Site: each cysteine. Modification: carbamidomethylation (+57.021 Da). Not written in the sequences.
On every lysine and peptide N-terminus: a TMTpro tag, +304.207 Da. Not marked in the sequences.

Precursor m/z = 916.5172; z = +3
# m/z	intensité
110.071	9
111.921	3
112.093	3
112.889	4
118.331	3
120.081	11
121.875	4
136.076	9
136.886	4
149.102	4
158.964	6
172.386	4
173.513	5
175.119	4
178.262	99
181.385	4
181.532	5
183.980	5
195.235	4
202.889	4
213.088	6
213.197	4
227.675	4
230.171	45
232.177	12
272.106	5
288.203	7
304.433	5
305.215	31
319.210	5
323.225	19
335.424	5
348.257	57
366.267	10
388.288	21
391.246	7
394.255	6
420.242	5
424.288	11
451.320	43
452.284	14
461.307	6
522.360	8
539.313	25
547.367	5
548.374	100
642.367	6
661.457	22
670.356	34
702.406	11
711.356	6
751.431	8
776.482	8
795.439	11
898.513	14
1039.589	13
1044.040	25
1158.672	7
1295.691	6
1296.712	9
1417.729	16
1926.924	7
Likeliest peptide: FSMPGFKGEGPEVDIPK - 99%
Molecular formula: C108[13C]21H202N22[15N]6O34S; Calculated monoisotopic mass: 2746.5186 Da; Mass error: +4.1 ppm; Matched intensity: 43%; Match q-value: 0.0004; From protein: AHNAK nucleoprotein (Ahnak, E9Q616); Residues the ladder does not order: P4-K7, G8-E9, G10-V13
Fragment matches: 548.374 y2 | 451.320 y1 | 670.356 b3 | 305.215 tag ion | 1044.040 b14 2+ | 539.313 b2 | 661.457 y3 | 452.284 b1 | 1039.589 y14 2+ | 795.439 b9 2+ | 424.288 a1 | 702.406 b7 2+ | 120.081 Imm-F | 776.482 y4 | 1158.672 y8 | 642.367 a3

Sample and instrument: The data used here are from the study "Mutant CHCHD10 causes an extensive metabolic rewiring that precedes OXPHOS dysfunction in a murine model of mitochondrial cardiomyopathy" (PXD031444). The material is from Mus musculus. The sample: material: heart. Protease used: trypsin. Measured on Orbitrap Fusion Lumos (HCD).